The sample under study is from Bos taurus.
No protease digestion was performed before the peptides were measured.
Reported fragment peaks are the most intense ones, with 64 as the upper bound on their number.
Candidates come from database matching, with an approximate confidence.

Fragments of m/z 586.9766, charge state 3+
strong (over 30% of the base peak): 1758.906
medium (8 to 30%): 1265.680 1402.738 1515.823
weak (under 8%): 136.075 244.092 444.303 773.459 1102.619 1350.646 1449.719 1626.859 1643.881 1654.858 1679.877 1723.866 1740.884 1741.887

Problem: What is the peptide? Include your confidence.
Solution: DQLHYVTELTDRIR
Probability: 99%
Close rivals: none

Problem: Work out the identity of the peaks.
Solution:
136.075  Y immonium
244.092  b2
444.303  y3
773.459  y6
1102.619  y9
1265.680  y10
1402.738  y11
1515.823  y12
1626.859  y13-NH3
1643.881  y13
1758.906  parent